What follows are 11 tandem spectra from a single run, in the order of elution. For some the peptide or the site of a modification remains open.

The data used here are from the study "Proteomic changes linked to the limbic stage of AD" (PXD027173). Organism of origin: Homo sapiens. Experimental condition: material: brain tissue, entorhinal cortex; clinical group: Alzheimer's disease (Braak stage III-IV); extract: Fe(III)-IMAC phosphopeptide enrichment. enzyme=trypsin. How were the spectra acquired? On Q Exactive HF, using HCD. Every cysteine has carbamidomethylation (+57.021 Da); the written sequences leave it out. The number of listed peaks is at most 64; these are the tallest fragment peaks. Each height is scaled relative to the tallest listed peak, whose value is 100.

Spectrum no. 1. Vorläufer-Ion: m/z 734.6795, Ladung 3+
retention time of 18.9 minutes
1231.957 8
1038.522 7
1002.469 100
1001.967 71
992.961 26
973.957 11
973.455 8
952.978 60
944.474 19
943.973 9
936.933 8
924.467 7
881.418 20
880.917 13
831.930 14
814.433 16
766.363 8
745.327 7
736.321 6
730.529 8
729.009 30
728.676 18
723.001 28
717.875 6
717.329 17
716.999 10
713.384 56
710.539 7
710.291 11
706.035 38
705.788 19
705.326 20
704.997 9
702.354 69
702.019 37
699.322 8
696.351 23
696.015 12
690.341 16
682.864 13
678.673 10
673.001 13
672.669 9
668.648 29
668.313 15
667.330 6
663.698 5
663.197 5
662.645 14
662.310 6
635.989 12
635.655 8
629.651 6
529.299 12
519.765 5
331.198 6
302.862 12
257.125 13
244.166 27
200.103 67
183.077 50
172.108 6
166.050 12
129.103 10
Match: AQGGQTQS[+79.9663]PTKSHTPSPTSPK
Probability correct: 98%
Lower-ranked matches: n/a
PTMs: phosphorylation on S8; Measured neutral mass: 2201.017 Da
Assignments:
129.103 y1-H2O
172.108 a2
183.077 b2-NH3
200.103 b2
244.166 y2
257.125 b3
331.198 y3
519.765 y10^2+
529.299 y5
668.313 y19^3+
668.648 y19^3+ iso1
682.864 y13^2+
696.351 y7-NH3
702.019 precursor-H3PO4^3+
702.354 precursor-H3PO4^3+ iso1
713.384 y7
728.676 precursor-H2O^3+
729.009 precursor-NH3^3+
736.321 b14-H2O^2+
745.327 b14^2+
766.363 y14^2+
814.433 y8
831.930 y16-H3PO4^2+
880.917 y16^2+
881.418 y16^2+ iso1
924.467 y18-H3PO4^2+
952.978 y19-H3PO4^2+
973.455 y18^2+
973.957 y18^2+ iso1
992.961 y19-H2O^2+
1001.967 y19^2+
1002.469 y19^2+ iso1
1038.522 y10

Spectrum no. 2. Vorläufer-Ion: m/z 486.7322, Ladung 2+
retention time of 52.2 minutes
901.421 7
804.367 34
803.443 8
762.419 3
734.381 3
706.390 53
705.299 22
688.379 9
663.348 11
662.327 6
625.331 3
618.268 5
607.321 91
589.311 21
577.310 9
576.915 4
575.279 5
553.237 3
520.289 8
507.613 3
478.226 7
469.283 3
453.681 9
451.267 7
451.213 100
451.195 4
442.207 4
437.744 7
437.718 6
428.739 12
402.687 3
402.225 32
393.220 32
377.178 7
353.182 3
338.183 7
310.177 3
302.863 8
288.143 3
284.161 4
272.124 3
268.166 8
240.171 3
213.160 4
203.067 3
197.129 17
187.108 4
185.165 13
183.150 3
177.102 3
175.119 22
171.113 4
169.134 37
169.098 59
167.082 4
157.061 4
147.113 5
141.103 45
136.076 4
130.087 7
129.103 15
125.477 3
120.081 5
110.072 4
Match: APVSS[+79.9663]LYR
Probability correct: 98%
Lower-ranked matches: n/a
PTMs: phosphorylation on S5; Measured neutral mass: 971.450 Da
Assignments:
136.076 immonium Y
141.103 a2
169.098 b2
169.134 internal PV-CO
175.119 y1
187.108 internal VS
197.129 internal PV
240.171 a3
268.166 b3
284.161 internal PVS
338.183 y2
402.225 y7-H3PO4^2+
402.687 y6^2+
437.744 precursor-H3PO4^2+
442.207 y7-H2O^2+
451.213 y7^2+
451.267 y3
520.289 y4-H3PO4
607.321 y5-H3PO4
618.268 y4
705.299 y5
706.390 y6-H3PO4
803.443 y7-H3PO4
804.367 y6
901.421 y7

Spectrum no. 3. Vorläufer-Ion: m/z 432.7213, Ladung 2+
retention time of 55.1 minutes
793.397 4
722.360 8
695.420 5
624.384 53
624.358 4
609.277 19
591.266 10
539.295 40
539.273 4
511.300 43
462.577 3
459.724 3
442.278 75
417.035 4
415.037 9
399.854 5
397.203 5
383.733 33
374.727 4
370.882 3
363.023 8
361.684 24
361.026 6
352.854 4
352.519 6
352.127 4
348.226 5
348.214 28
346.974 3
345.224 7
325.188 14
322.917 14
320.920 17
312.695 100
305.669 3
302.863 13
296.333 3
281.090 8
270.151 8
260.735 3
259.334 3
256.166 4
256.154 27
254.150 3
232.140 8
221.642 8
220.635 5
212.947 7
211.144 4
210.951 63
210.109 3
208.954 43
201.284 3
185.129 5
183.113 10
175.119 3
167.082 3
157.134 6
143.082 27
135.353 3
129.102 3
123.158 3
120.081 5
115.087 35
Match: AALS[+79.9663]PLGR
Probability correct: 99%
Lower-ranked matches: n/a
PTMs: phosphorylation on S4; Measured neutral mass: 863.428 Da
Assignments:
115.087 a2
143.082 b2
157.134 internal AL-CO
175.119 y1
185.129 internal AL
211.144 internal PL
221.642 y4^2+
232.140 y2
256.154 y5-H3PO4^2+
256.166 b3
281.090 internal LS[+79.9663]
312.695 y6-H3PO4^2+
325.188 b4-H3PO4
345.224 y3
348.214 y7-H3PO4^2+
352.127 internal ALS[+79.9663]
361.684 y6^2+
383.733 precursor-H3PO4^2+
397.203 y7^2+
442.278 y4
511.300 y5-H3PO4
591.266 y5-H2O
609.277 y5
624.384 y6-H3PO4
695.420 y7-H3PO4
722.360 y6
793.397 y7

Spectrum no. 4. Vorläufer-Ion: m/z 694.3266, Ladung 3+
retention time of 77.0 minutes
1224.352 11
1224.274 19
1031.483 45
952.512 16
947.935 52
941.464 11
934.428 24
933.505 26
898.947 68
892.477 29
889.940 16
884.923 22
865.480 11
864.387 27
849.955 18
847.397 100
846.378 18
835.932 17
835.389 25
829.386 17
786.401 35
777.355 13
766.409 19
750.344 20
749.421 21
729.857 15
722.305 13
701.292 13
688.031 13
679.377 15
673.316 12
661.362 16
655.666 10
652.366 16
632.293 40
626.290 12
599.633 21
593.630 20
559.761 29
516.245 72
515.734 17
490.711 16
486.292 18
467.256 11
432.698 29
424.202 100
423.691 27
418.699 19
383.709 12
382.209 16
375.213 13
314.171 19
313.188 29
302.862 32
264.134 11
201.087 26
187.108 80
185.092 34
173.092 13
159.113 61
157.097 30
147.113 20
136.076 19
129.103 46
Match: VSPSKS[+79.9663]PSLSPSPPS[+79.9663]PLEK
Probability correct: 55%
Lower-ranked matches: VSPSKSPS[+79.9663]LSPSPPS[+79.9663]PLEK (25%)
Measured neutral mass: 2079.958 Da
Assignments (first sequence):
129.103 y1-H2O
147.113 y1
157.097 internal SP-CO
159.113 a2
185.092 internal SP
187.108 b2
313.188 internal PSK
375.213 y7-H3PO4^2+
424.202 y7^2+
467.256 y9-H3PO4^2+
486.292 y4
516.245 y9^2+
559.761 y10^2+
632.293 y17^3+
652.366 y6-H3PO4
701.292 internal PPS[+79.9663]PLE
749.421 y7-H3PO4
750.344 y6
829.386 y7-H2O
847.397 y7
865.480 b9-H3PO4
898.947 y17-H3PO4^2+
933.505 y9-H3PO4
934.428 y8
947.935 y17^2+
952.512 b10-H3PO4
1031.483 y9

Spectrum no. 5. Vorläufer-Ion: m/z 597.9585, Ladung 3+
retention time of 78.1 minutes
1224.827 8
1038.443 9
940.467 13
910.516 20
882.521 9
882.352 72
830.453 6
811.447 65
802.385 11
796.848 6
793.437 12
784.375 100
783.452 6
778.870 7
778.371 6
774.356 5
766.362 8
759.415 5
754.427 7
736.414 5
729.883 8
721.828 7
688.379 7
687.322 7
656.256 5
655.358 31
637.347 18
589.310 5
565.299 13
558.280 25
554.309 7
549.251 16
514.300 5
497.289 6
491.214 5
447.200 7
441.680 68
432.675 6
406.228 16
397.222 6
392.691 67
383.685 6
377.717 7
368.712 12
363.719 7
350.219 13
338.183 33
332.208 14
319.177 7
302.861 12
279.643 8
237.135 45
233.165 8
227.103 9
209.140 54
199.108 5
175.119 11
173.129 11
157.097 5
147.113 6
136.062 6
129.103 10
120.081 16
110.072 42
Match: HVLFGTVGVPEHT[+79.9663]YR
Probability correct: 98%
Lower-ranked matches: n/a
PTMs: phosphorylation on T13; Measured neutral mass: 1790.854 Da
Assignments:
110.072 immonium H
120.081 immonium F
129.103 internal VG-CO
157.097 internal VG
175.119 y1
199.108 internal PE-CO
209.140 a2
227.103 internal PE
237.135 b2
279.643 y4-H3PO4^2+
319.177 b6-H2O^2+
332.208 b3-H2O
338.183 y2
350.219 b3
368.712 b7-H2O^2+
377.717 b7^2+
392.691 y6-H3PO4^2+
397.222 b8-H2O^2+
406.228 b8^2+
432.675 y6-H2O^2+
441.680 y6^2+
491.214 y7^2+
497.289 b4
554.309 b5
558.280 y4-H3PO4
565.299 precursor-H3PO4^3+
655.358 b6
656.256 y4
687.322 y5-H3PO4
721.828 y12^2+
736.414 b7-H2O
754.427 b7
778.371 y13^2+
778.870 y13^2+ iso1
783.452 a8
784.375 y6-H3PO4
793.437 b8-H2O
811.447 b8
882.352 y6
882.521 a9
910.516 b9
940.467 y8-H3PO4
1038.443 y8

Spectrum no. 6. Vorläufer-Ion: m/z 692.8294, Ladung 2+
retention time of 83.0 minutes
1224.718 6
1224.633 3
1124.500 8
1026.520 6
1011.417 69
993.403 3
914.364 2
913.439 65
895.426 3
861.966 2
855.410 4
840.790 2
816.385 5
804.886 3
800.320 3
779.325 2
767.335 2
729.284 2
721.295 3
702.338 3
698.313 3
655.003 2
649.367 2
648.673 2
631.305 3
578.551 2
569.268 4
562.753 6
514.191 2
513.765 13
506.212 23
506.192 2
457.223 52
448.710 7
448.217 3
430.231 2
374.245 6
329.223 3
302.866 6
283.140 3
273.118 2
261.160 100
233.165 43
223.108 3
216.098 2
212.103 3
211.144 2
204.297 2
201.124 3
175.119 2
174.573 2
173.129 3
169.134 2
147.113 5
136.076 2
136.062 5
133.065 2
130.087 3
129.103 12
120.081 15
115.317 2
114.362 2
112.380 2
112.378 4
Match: FLIPNASQAES[+79.9663]K
Probability correct: 95%
Lower-ranked matches: n/a
PTMs: phosphorylation on S11; Measured neutral mass: 1383.644 Da
Assignments:
120.081 immonium F
129.103 y1-H2O
130.087 y1-NH3
147.113 y1
211.144 internal IP
212.103 internal PN
216.098 internal SQ
233.165 a2
261.160 b2
273.118 internal NAS
283.140 internal PNA
374.245 b3
457.223 y9-H3PO4^2+
506.212 y9^2+
513.765 y10-H3PO4^2+
514.191 y4
562.753 y10^2+
569.268 internal PNASQA
631.305 y6-H3PO4
702.338 y7-H3PO4
729.284 y6
800.320 y7
816.385 y8-H3PO4
913.439 y9-H3PO4
914.364 y8
993.403 y9-H2O
1011.417 y9
1026.520 y10-H3PO4
1124.500 y10

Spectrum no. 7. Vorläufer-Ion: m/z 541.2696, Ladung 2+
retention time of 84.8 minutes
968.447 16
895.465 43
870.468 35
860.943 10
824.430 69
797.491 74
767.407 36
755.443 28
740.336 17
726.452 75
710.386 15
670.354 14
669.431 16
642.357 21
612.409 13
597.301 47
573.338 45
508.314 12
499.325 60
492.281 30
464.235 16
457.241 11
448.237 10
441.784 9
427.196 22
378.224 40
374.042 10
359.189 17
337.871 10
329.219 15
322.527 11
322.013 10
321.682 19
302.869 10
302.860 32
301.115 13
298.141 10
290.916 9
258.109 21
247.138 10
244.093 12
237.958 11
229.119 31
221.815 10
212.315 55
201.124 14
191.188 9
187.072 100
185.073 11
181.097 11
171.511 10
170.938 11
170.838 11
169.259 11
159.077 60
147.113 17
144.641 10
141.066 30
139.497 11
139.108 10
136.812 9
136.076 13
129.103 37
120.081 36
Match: ADAGGLGIS[+79.9663]IK
Probability correct: 99%
Lower-ranked matches: n/a
PTMs: phosphorylation on S9; Measured neutral mass: 1080.525 Da
Assignments:
129.103 y1-H2O
147.113 y1
159.077 a2
187.072 b2
244.093 internal DAG
258.109 b3
301.115 internal DAGG
329.219 y3-H3PO4
427.196 y3
448.237 y9^2+
492.281 precursor-H3PO4^2+
499.325 y5-H3PO4
597.301 y5
612.409 y6-H3PO4
669.431 y7-H3PO4
710.386 y6
726.452 y8-H3PO4
767.407 y7
797.491 y9-H3PO4
824.430 y8
895.465 y9

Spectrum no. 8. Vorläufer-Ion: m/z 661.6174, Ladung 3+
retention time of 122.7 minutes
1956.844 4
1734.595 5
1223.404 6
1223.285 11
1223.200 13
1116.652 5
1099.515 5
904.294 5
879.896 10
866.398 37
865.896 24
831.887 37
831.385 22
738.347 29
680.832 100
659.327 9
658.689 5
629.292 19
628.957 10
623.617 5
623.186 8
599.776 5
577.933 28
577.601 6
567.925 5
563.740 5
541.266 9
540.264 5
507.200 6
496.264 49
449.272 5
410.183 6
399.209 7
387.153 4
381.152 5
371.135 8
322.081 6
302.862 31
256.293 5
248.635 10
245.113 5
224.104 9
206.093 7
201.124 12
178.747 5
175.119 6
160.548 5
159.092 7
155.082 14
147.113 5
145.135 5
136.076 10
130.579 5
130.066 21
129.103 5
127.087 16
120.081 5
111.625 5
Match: GPS[+79.9663]WDPFRDWYPHSR
Probability correct: 99%
Lower-ranked matches: n/a
PTMs: phosphorylation on S3; Measured neutral mass: 1981.830 Da
Assignments:
120.081 immonium F
127.087 a2
136.076 immonium Y
155.082 b2
159.092 immonium W
175.119 y1
224.104 b3-H3PO4
248.635 y4^2+
322.081 b3
399.209 y3
410.183 b4-H3PO4
496.264 y4
623.186 b5
628.957 precursor-H3PO4^3+
629.292 precursor-H3PO4^3+ iso1
659.327 y5
680.832 y10^2+
738.347 y11^2+
831.385 y12^2+
831.887 y12^2+ iso1
865.896 y13-H3PO4^2+
866.398 y13-H3PO4^2+ iso1
1099.515 y8-NH3

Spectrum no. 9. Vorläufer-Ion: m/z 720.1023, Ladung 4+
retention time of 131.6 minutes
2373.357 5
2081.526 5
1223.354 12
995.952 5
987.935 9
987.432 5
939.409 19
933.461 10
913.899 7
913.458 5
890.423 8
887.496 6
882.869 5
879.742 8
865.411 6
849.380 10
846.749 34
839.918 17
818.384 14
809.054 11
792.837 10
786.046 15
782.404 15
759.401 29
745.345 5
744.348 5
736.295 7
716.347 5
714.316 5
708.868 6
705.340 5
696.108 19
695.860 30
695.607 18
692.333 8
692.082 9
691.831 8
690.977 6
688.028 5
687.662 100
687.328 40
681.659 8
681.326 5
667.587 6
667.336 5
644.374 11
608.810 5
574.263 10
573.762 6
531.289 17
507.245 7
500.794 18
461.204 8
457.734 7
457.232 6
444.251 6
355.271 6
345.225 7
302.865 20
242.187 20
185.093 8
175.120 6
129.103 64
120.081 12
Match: LKIS[+79.9663]PEQHWDFTAEDLKDLGEIGR
Probability correct: 99%
Lower-ranked matches: n/a
PTMs: phosphorylation on S4; Measured neutral mass: 2876.380 Da
Assignments:
120.081 immonium F
175.120 y1
242.187 b2
345.225 y3
355.271 b3
444.251 y8^2+
500.794 y9^2+
507.245 b8^2+
531.289 y5
608.810 b10-H3PO4^2+
644.374 y6
691.831 y23^4+
692.082 y23^4+ iso1
692.333 y23^4+ iso2
695.607 precursor-H3PO4^4+
695.860 precursor-H3PO4^4+ iso1
696.108 precursor-H3PO4^4+ iso2
708.868 y13^2+
745.345 b18^3+
759.401 y7
782.404 y14^2+
786.046 y20^3+
839.918 y15^2+
887.496 y8
890.423 b15-H3PO4^2+
939.409 b15^2+
987.432 b16-NH3^2+
987.935 b16-NH3^2+ iso1
995.952 b16^2+

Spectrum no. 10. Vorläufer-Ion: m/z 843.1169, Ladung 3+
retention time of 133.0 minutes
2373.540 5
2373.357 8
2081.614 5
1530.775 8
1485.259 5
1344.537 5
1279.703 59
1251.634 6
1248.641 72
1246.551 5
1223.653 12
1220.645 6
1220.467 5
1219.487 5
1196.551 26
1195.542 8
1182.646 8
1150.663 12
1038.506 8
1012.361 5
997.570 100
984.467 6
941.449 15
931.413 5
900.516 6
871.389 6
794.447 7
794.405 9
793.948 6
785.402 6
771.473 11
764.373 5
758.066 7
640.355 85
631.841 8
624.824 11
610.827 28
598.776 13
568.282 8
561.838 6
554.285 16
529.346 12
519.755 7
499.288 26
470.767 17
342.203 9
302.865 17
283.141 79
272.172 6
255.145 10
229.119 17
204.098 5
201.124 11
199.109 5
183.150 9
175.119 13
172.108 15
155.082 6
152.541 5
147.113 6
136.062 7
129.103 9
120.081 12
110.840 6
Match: LPLALHDT[+79.9663]PPIPGQPEEIQLLR
Probability correct: 90%
Lower-ranked matches: n/a
PTMs: phosphorylation on T8; Measured neutral mass: 2526.329 Da
Assignments:
155.082 internal PG
175.119 y1
183.150 a2
283.141 internal PGQ
470.767 b9-H3PO4^2+
499.288 y8^2+
519.755 b9^2+
529.346 y4
568.282 b10^2+
624.824 b11^2+
631.841 y11-NH3^2+
640.355 y11^2+
771.473 y6
793.948 y14^2+
794.447 y14^2+ iso1
900.516 y7
941.449 b8
997.570 y8
1038.506 b9
1150.663 b11-H3PO4
1182.646 y10
1220.645 a11
1248.641 b11
1279.703 y11
1530.775 b14

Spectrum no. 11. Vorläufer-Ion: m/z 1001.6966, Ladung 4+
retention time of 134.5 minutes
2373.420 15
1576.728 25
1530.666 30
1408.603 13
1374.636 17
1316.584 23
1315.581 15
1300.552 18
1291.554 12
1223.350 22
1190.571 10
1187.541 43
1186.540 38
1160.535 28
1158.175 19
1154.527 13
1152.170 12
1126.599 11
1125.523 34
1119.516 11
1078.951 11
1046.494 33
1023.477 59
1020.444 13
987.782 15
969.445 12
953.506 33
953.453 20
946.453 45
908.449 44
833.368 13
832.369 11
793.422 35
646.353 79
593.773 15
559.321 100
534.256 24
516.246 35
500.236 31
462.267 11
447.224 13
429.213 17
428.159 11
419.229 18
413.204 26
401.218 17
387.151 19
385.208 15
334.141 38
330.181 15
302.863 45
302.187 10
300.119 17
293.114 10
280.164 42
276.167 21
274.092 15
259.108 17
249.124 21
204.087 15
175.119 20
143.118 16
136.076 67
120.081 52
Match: EFGISPSDIPFSQGSGSRPDLS[+79.9663]PSYEYDDFSPSVTR
Probability correct: 40%
Lower-ranked matches: EFGISPSDIPFSQGS[+79.9663]GSRPDLSPSYEYDDFSPSVTR (15%); EFGISPSDIPFS[+79.9663]QGSGSRPDLSPSYEYDDFSPSVTR (15%); EFGISPSDIPFSQGSGS[+79.9663]RPDLSPSYEYDDFSPSVTR (10%)
Measured neutral mass: 4002.757 Da
Assignments (first sequence):
120.081 immonium F
136.076 immonium Y
175.119 y1
249.124 a2
259.108 b2-H2O
276.167 y2
280.164 y5^2+
293.114 internal YE
300.119 internal PSD
334.141 b3
385.208 internal ISPS
387.151 internal SPSD
413.204 internal PSDI
419.229 a4
429.213 b4-H2O
447.224 b4
462.267 y4
516.246 b5-H2O
534.256 b5
559.321 y5
593.773 y10^2+
646.353 y6
793.422 y7
833.368 b8
908.449 y8
946.453 b9
1023.477 y9
1186.540 y10
1187.541 y10 iso1
1190.571 b11
1315.581 y11
1316.584 y11 iso1